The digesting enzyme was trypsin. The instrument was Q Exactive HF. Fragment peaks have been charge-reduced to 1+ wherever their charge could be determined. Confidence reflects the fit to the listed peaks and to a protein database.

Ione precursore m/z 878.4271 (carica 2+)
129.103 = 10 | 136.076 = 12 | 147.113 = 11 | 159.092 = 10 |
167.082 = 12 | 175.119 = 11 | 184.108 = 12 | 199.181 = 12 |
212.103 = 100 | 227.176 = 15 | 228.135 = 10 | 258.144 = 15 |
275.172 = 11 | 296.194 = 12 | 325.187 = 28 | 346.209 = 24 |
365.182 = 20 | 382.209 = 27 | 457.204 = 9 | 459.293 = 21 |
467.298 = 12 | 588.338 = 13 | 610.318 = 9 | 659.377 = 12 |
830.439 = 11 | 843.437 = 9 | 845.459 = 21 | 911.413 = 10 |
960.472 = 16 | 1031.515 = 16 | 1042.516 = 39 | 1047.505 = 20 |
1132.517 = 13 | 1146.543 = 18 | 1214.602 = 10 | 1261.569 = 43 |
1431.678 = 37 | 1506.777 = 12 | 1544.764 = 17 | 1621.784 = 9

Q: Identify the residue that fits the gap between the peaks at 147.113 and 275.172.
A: A difference of 128.059 is observed; it matches glutamine (Q), residue mass 128.059.

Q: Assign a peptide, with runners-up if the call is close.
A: PNLGIDDADWAELAQK
Estimated probability: 99%
Other contenders: n/a

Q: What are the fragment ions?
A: 147.113: y1, 275.172: y2, 346.209: y3, 459.293: y4, 588.338: y5, 659.377: y6, 845.459: y7, 960.472: y8, 1031.515: y9, 1146.543: y10, 1261.569: y11, 1431.678: y13, 1544.764: y14, 212.103: b2, 325.187: b3, 382.209: b4, 610.318: b6, 911.413: b9, 129.103: y1-H2O, 258.144: y2-NH3, 365.182: b4-NH3, 184.108: a2, 228.135: internal NL, 159.092: immonium W

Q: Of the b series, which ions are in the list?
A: b2, b3, b4, b6 and b9.

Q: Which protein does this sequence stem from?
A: Alpha-aminoadipate reductase (SMACR_01210, A0A8S8ZNX2), residues 827 to 842.

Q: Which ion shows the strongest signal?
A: Peak m/z 212.103 -> b2: the first 2 residues (PN), charge 1+.